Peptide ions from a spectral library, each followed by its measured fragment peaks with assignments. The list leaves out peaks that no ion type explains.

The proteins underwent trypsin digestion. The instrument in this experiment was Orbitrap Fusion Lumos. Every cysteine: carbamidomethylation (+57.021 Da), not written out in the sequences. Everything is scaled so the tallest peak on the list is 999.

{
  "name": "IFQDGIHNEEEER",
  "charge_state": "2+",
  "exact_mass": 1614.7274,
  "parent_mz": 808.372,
  "Mz": [175.1195,233.1639,261.1586,276.1348,304.1609,433.2086,471.6990,561.2692,562.2495,669.7815,691.2924,751.8333,788.3087,805.3351,942.3981,1055.4758,1112.5012,1227.5415,1338.5604,1355.5759],
  "abundance": [235,176,102,124,144,173,169,100,136,206,106,150,104,444,999,168,559,247,154,227],
  "label": ["y1","a2","b2","int FQ","y2","y3","y7²⁺","b5","y4","y11-NH3²⁺","y5","y12²⁺","y6-NH3","y6","y7","y8","y9","y10","y11-NH3","y11"]
}
Est. probability: 99%

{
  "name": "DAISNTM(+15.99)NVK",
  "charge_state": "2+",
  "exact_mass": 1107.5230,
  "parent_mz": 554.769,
  "Mz": [129.1018,130.0858,147.1123,159.0755,187.0704,546.2540,608.3075,722.3425,745.3794,791.3685,792.3563,809.3771],
  "abundance": [154,130,116,206,267,89,80,191,678,86,91,999],
  "label": ["y1-H2O","y1-NH3","y1","a2","b2","p-NH3²⁺","y5","y6","y7-CH4SO","y7-H2O","y7-NH3","y7"]
}
Est. probability: 99%

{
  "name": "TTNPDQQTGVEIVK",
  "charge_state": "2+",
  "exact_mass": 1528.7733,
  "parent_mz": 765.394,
  "Mz": [129.1021,130.0862,147.1128,157.0973,175.1078,185.0922,203.1028,212.1038,213.0872,246.1816,286.1398,299.1355,341.1457,359.2661,387.1881,469.2068,488.3083,587.3757,627.2736,644.3983,745.4474,856.4732,873.5056,983.5438,984.5370,1001.5611,1116.5869,1196.6260,1213.6444,1327.6917],
  "abundance": [73,131,151,50,88,234,112,50,91,173,52,81,184,107,80,136,180,49,50,233,378,137,163,85,207,226,274,159,999,81],
  "label": ["y1-H2O","y1-NH3","y1","int GV","a2","b2-H2O","b2","int NP","int PD","y2","int GVE","b3-H2O","int PDQ","y3","int TGVE","int PDQQ","y4","y5","int PDQQTG","y6","y7","y8-NH3","y8","y9-H2O","y9-NH3","y9","y10","y11-NH3","y11","y12"]
}
Est. probability: 99%

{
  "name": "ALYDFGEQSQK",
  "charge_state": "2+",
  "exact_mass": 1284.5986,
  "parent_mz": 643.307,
  "Mz": [120.0808,129.1022,136.0757,147.1129,157.1337,185.1286,251.1037,279.0983,362.2049,473.2375,490.2641,619.3033,676.3271,823.3953,938.4248,1101.4883],
  "abundance": [138,565,737,210,692,322,123,171,205,101,143,158,564,800,999,803],
  "label": ["imm F","y1-H2O","imm Y","y1","a2","b2","int YD-CO","int YD","y3","y4-NH3","y4","y5","y6","y7","y8","y9"]
}
Est. probability: 99%